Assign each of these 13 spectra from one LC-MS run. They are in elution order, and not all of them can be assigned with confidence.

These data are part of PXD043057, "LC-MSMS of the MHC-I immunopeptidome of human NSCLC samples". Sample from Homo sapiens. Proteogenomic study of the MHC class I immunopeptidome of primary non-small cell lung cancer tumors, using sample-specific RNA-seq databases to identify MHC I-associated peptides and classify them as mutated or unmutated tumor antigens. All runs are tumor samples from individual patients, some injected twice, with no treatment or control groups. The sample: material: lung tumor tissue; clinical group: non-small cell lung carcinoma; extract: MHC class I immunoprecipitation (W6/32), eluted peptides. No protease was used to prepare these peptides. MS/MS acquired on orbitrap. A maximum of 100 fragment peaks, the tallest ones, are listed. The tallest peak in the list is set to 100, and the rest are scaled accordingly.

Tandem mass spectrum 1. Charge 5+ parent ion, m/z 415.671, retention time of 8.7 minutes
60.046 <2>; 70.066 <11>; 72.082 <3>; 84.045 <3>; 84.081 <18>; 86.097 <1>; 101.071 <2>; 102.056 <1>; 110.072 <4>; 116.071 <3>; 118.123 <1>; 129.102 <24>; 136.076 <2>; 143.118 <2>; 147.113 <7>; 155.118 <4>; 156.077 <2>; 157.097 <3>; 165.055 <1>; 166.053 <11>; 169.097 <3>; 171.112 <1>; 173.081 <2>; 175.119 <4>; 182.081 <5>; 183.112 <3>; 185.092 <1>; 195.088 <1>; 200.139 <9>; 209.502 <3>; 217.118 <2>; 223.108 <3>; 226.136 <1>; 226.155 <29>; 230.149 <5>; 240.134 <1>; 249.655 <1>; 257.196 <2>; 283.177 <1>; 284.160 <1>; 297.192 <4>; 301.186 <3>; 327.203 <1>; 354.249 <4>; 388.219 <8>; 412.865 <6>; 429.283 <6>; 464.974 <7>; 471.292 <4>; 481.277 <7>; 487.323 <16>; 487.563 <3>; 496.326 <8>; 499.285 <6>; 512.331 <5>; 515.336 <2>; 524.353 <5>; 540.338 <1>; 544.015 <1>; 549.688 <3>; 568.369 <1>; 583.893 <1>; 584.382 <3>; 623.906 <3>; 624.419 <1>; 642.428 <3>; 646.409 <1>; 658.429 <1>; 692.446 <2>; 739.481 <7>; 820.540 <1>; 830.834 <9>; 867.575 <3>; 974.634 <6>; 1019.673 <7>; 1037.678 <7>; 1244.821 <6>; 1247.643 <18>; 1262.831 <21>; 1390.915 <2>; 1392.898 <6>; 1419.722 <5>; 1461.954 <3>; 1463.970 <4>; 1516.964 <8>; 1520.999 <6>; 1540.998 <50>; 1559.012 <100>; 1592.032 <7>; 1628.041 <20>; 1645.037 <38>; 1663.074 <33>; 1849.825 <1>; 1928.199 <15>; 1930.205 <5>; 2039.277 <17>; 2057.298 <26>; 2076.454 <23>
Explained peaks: -
Ranked matches: none found

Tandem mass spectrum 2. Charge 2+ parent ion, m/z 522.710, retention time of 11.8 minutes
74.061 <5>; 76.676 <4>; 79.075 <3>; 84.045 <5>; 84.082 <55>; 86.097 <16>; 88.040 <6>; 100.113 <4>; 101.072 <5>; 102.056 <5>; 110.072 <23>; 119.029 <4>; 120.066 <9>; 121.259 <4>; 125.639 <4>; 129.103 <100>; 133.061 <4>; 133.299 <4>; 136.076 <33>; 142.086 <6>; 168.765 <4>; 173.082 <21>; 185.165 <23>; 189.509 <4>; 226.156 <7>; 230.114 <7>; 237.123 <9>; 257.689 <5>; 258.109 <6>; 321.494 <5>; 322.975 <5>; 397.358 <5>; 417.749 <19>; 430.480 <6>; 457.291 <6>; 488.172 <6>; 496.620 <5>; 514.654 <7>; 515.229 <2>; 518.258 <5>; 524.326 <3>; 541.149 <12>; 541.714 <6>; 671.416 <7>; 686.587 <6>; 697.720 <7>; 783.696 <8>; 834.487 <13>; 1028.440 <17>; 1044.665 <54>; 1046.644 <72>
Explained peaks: -
Ranked matches: none found

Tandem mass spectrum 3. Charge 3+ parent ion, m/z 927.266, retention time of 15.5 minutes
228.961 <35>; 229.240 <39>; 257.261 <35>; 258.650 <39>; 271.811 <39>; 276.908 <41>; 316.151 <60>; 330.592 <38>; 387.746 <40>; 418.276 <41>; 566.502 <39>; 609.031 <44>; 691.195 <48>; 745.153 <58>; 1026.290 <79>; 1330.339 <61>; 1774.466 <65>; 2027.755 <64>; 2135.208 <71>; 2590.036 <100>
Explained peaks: -
Ranked matches: no peptide assigned

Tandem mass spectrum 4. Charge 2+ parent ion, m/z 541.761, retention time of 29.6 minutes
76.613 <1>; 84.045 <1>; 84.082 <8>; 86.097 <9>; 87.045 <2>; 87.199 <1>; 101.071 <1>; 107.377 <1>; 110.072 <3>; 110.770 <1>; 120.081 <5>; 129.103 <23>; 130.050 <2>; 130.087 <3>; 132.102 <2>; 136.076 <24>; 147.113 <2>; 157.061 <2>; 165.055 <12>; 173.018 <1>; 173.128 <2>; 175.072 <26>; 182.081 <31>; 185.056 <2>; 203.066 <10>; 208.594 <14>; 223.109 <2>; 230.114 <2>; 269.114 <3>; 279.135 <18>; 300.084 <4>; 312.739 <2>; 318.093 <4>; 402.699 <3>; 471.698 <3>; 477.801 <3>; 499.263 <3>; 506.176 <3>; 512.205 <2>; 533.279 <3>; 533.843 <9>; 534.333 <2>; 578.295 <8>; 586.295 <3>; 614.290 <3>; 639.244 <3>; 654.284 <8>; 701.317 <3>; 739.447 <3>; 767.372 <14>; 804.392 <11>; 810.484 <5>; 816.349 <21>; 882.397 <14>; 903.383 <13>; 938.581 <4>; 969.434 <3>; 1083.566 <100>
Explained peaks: 182.081 -> y1 +Y, 279.135 -> y2 +P, 767.372 -> y6, 882.397 -> y7 +D, 969.434 -> y8 +S, 804.392 -> b7, 173.128 -> a2, 84.045 -> immonium Q-NH3, 86.097 -> immonium L/I, 101.071 -> immonium Q, 120.081 -> immonium F, 136.076 -> immonium Y
Ranked matches:
1. LSDVQNFPY (75%)
2. another sequence or form (25%)
Another precursor seems to contribute: DSDLRNDSY/2 at m/z 542.73, with 203.066 -> b2, 269.114 -> y2, 318.093 -> b3, 654.284 -> y5, 816.349 -> b7, 903.383 -> b8

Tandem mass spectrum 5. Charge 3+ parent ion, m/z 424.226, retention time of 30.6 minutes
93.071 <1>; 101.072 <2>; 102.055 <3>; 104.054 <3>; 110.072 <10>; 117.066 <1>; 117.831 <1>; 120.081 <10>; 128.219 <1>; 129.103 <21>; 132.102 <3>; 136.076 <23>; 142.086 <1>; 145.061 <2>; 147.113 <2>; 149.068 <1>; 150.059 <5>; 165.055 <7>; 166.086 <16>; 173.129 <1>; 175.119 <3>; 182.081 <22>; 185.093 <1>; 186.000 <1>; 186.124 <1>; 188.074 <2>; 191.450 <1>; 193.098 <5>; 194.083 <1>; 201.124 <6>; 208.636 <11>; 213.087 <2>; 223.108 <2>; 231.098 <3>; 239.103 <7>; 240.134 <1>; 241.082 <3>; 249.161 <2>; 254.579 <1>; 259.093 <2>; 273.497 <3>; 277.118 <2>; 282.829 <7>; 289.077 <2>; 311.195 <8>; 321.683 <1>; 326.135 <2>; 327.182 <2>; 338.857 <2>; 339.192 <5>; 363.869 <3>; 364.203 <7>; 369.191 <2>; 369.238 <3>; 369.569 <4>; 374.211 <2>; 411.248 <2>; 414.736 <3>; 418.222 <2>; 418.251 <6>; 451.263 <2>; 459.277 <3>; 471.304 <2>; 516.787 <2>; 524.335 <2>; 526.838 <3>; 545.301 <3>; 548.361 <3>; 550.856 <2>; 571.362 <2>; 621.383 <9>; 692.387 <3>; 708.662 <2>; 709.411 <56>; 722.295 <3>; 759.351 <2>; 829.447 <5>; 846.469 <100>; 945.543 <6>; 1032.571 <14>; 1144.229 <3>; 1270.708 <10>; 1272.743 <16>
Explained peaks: 182.081 -> y1 +Y, 239.103 -> y2 +G, 326.135 -> y3 +S, 709.411 -> b6, 846.469 -> b7 +H, 945.543 -> b8 +V, 1032.571 -> b9 +S, 516.787 -> b9²⁺, 545.301 -> b10²⁺ +G, 692.387 -> b6-NH3, 829.447 -> b7-NH3, 414.736 -> b7-H2O²⁺, 418.222 -> precursor-H2O³⁺, 117.066 -> int. SG-CO, 145.061 -> int. SG, 110.072 -> immonium H, 136.076 -> immonium Y
Ranked matches:
1. RRLPADHVSGY (90%)
Share of listed intensity explained: 51% | Species: Homo sapiens

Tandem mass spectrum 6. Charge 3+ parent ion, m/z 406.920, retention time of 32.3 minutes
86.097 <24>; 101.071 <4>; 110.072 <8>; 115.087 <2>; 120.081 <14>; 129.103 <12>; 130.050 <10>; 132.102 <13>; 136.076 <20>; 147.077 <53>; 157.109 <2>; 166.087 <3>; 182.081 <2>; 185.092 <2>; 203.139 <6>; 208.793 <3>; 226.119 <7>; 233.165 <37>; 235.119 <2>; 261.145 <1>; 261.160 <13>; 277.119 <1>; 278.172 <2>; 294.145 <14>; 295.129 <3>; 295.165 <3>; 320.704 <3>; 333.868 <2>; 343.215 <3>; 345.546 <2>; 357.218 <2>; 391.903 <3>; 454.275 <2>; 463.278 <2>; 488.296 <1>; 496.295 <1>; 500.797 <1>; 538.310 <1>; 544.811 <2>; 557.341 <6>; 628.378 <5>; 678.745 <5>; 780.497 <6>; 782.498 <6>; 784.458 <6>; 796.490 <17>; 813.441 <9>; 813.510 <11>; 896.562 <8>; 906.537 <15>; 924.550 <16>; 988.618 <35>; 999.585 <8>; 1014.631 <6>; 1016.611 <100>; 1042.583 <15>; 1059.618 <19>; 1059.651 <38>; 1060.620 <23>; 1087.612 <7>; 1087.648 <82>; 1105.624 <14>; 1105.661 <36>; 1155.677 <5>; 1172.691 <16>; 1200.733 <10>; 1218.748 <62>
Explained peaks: 132.102 -> y1 +L, 203.139 -> y2 +A, 906.537 -> y8, 157.109 -> b2²⁺ +RR, 278.172 -> b4²⁺ +LE, 782.498 -> b6 +VK, 1016.611 -> b8 +PH, 1087.648 -> b9 +A, 538.310 -> b4-NH3, 999.585 -> b8-NH3, 988.618 -> a8, 1059.651 -> a9, 1218.748 -> precursor, 86.097 -> immonium L/I, 110.072 -> immonium H
Ranked matches:
1. RRLEVKPHAL (75%)
2. another sequence or form (25%)

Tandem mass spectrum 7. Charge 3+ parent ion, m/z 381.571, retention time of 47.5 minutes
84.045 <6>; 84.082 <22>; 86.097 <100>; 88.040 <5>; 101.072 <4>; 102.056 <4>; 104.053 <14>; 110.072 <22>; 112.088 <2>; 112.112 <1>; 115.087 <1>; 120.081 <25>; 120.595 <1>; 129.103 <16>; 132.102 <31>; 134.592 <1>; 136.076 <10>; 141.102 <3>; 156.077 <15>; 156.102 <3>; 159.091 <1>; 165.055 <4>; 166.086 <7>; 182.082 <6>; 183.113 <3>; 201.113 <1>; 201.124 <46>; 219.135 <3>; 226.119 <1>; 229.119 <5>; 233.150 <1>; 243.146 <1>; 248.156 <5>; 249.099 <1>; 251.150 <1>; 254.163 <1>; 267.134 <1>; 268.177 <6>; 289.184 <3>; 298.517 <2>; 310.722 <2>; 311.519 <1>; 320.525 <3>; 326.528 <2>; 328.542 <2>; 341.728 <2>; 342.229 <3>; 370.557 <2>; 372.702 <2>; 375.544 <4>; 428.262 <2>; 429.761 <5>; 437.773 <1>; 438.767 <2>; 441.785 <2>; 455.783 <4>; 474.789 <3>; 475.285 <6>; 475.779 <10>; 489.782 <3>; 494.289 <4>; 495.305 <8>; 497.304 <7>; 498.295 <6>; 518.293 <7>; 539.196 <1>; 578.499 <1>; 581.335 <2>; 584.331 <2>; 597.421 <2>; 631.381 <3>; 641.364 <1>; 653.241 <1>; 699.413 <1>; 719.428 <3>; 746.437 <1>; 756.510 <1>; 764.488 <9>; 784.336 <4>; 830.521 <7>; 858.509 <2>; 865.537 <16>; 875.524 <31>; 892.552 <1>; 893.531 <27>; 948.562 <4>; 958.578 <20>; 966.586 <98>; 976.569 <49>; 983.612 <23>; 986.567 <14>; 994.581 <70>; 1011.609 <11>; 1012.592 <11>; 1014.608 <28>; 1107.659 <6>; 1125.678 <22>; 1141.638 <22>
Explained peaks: 132.102 -> y1 +L, 233.150 -> y2 +T, 518.293 -> y4 +RE, 631.381 -> y5 +L, 858.509 -> y7 +LN, 429.761 -> y7²⁺, 1014.608 -> y8 +R, 455.783 -> b7²⁺, 1011.609 -> b8 +T, 268.177 -> b2-NH3, 134.592 -> b2-NH3²⁺, 495.305 -> b4-NH3, 248.156 -> b4-NH3²⁺, 764.488 -> b6-NH3, 892.552 -> b7-H2O, 893.531 -> b7-NH3, 994.581 -> b8-NH3, 497.304 -> b8-H2O²⁺, 983.612 -> a8, 84.045 -> immonium E-H2O, 84.082 -> immonium K-NH3, 86.097 -> immonium L/I, 102.056 -> immonium E, 112.088 -> immonium R-NH3
Ranked matches:
1. KRLNLRETL (95%)
Share of listed intensity explained: 39% | Species: Homo sapiens

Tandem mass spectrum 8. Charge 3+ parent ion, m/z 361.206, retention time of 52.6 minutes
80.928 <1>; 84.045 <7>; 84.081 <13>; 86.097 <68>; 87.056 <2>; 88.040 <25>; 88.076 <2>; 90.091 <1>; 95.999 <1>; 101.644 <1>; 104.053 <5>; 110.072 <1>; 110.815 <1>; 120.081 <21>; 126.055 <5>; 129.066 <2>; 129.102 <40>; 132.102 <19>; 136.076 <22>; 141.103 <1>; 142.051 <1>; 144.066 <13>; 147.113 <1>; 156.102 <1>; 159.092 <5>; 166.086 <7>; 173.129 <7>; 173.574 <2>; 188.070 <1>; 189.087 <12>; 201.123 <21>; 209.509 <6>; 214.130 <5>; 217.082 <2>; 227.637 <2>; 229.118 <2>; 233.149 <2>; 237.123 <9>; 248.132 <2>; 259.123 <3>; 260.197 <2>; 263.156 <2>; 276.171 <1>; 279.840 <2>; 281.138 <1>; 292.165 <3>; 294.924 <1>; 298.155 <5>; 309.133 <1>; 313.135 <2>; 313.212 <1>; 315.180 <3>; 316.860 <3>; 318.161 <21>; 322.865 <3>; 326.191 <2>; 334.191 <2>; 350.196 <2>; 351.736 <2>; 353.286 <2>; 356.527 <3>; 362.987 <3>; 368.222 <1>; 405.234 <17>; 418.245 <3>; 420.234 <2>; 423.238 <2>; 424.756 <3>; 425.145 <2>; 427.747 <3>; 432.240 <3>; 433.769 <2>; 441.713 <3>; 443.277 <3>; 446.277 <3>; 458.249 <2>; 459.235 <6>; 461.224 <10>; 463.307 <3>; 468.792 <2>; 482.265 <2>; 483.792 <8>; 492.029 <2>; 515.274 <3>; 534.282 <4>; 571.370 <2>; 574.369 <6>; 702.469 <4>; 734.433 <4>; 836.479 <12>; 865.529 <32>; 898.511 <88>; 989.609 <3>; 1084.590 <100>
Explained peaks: 132.102 -> y1 +L, 260.197 -> y2 +K, 446.277 -> y3 +W, 574.369 -> y4 +K, 702.469 -> y5 +K, 351.736 -> y5²⁺, 865.529 -> y6 +Y, 483.792 -> y7²⁺ +T, 322.865 -> y7³⁺, 217.082 -> b2 +DT, 424.756 -> y6-NH3²⁺, 88.040 -> a1, 189.087 -> a2, 443.277 -> int. KKW, 571.370 -> int. KKWK, 84.081 -> immonium K-NH3, 86.097 -> immonium L/I, 136.076 -> immonium Y, 159.092 -> immonium W
Ranked matches:
1. DTYKKWKL (99%)
Share of listed intensity explained: 31% | Species: Homo sapiens

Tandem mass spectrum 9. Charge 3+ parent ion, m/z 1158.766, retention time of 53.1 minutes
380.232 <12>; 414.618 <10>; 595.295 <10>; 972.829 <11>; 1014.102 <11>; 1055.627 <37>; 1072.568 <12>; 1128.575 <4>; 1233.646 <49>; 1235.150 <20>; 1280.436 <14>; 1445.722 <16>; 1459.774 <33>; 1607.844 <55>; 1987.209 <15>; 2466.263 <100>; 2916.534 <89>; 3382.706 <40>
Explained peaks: -
Ranked matches: unknown

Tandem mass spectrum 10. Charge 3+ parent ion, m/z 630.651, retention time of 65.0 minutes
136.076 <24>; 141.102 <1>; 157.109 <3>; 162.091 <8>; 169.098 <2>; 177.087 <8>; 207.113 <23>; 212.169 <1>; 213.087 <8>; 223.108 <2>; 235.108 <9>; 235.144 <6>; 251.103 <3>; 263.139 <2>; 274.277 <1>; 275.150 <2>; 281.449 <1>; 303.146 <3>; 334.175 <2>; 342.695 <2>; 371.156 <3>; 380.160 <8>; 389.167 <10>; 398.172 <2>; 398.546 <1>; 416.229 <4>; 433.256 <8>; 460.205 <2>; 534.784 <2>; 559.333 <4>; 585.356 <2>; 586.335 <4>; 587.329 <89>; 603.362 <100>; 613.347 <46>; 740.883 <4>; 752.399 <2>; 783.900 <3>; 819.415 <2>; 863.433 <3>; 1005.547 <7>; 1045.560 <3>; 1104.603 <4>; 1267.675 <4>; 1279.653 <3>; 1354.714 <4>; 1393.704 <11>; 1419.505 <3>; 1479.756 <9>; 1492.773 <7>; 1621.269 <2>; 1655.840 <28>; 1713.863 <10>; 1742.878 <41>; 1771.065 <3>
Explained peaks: 177.087 -> y2 +SA, 389.167 -> y4 +PD, 460.205 -> y5 +A, 1045.560 -> y10, 1279.653 -> y12 +SF, 1393.704 -> y13 +N, 1492.773 -> y14 +V, 1655.840 -> y15 +Y, 1742.878 -> y16 +S, 235.108 -> b2 +FS, 398.172 -> b3 +Y, 1713.863 -> b15, 371.156 -> y4-H2O, 819.415 -> y15-H2O²⁺, 863.433 -> y16-NH3²⁺, 380.160 -> b3-H2O, 207.113 -> a2, 136.076 -> immonium Y
Ranked matches:
1. FSYVNSFTKRTVAPDSA (99%)
Share of listed intensity explained: 36% | Species: Homo sapiens

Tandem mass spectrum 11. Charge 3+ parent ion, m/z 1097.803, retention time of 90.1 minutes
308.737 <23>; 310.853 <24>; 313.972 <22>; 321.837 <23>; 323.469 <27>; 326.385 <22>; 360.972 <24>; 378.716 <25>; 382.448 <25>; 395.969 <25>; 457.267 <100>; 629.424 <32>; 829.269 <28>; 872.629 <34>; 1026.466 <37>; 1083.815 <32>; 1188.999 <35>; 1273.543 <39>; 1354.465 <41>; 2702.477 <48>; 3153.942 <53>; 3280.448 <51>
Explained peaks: -
Ranked matches: unknown

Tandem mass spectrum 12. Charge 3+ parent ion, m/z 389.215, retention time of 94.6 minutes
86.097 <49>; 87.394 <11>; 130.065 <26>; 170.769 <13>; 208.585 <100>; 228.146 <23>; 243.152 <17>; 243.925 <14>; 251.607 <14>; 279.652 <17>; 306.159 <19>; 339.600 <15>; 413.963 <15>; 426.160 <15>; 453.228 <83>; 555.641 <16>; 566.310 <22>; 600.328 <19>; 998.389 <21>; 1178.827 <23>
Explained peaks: 453.228 -> y3 +MRF, 566.310 -> y4 +L, 228.146 -> b2 +AR, 600.328 -> b5 +VWS, 86.097 -> immonium L/I
Ranked matches:
1. ARVWSLMRF (90%)
Share of listed intensity explained: 37% | Species: Homo sapiens

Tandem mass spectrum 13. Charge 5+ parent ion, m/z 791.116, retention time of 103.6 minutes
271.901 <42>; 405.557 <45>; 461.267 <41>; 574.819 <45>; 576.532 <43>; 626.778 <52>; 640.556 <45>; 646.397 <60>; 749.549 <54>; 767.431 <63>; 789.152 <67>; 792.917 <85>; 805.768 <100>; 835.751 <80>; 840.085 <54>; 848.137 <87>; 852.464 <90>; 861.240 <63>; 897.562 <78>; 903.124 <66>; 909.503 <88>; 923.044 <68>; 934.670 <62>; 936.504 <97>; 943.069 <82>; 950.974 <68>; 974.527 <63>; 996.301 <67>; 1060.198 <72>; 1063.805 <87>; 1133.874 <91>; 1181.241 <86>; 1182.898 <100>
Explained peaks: -
Ranked matches: no reliable match